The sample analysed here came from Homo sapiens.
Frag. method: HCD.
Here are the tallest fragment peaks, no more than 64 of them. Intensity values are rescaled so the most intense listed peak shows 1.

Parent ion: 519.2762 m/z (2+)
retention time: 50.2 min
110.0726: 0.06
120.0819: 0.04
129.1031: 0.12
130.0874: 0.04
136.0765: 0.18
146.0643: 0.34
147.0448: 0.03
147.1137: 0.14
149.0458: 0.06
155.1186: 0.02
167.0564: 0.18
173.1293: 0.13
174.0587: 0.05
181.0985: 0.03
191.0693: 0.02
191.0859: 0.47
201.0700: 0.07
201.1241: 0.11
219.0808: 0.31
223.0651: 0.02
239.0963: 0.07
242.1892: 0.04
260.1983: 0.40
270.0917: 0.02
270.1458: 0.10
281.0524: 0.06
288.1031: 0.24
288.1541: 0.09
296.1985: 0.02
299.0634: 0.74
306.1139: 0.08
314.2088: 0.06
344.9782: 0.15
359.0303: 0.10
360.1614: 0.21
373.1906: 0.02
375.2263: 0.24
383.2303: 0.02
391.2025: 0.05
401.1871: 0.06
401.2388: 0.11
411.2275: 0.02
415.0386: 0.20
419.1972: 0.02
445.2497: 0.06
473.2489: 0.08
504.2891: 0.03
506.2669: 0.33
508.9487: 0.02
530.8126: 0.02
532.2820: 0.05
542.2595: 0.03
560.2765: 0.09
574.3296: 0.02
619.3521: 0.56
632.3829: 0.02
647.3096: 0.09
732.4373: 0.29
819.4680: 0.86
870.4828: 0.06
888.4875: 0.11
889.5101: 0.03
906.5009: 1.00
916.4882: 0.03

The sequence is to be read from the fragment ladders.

The 2+ precursor ion, m/z 519.2762, has neutral mass 1036.538 Da.

Reading from the C-terminal end, the y series starts at water plus a proton (19.018):
y1 147.1137: +128.0959 = K
y2 260.1983: +113.0846 = L/I
y3 375.2263: +115.0280 = D
y4 506.2669: +131.0406 = M
y5 619.3521: +113.0852 = L/I
y6 732.4373: +113.0852 = L/I
y7 819.4680: +87.0307 = S
y8 906.5009: +87.0329 = S
MH+ minus the last y ion: 131.04 = M

b ladder, starting at 1.007 for a proton, read from the N-terminus:
b2 219.0808: +218.0735 = a gap that could be A + M(+15.99), or M + S
b3 306.1139: +87.0331 = S
b4 419.1972: +113.0833 = L/I
b5 532.2820: +113.0848 = L/I

The matched peptide reads MSSLLMDLK and has a calculated mass of 1036.530 Da. Note that the steps do not separate L from I.

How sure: 0.99
Peak identities:
mz,ion
129.1031,y1-18
130.0874,y1-17
147.1137,y1
173.1293,SL-28 internal
191.0859,a2
201.0700,b2-18
201.1241,SL internal
219.0808,b2
242.1892,y2-18
260.1983,y2
288.1031,b3-18
296.1985,SLL-18 internal
306.1139,b3
314.2088,SLL internal
360.1614,LMD internal
375.2263,y3
391.2025,a4
401.1871,b4-18
401.2388,SSLL internal
419.1972,b4
445.2497,SLLM internal
473.2489,LLMD internal
504.2891,a5
506.2669,y4
532.2820,b5
619.3521,y5
732.4373,y6
819.4680,y7
888.4875,y8-18
906.5009,y8